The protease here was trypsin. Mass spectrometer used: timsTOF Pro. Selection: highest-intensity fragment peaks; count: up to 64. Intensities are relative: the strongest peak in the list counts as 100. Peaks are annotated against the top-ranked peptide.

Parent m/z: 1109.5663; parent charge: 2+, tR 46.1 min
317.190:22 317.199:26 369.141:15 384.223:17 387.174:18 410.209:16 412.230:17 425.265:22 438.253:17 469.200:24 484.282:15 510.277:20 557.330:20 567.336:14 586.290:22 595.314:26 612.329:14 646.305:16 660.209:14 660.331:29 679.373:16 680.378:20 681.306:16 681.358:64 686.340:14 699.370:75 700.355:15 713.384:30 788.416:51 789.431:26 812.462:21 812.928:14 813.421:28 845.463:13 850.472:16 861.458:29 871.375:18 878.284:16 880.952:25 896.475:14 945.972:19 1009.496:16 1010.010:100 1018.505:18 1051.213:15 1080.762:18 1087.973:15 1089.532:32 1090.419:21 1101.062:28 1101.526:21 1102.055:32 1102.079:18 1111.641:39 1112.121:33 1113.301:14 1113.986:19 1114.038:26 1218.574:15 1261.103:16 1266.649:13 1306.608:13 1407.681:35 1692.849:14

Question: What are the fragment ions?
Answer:
- 317.190: y3 +AAR
- 660.331: y6 +DID
- 788.416: y7 +K
- 1018.505: y9 +TE
- 1089.532: y10 +A
- 1218.574: y11 +E
- 880.952: y16++
- 1009.496: y18++ +QE
- 586.290: b5
- 699.370: b6 +L
- 812.462: b7 +I
- 681.358: b6-H2O
- 896.475: b8-NH3
- 1101.062: parent-NH3++

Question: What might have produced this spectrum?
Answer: TVQEQLITSEATEKDIDAAR - 99%

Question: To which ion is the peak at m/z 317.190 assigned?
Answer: The ion at m/z 317.190 is y3, corresponding to the last 3 residues (AAR), charge 1+.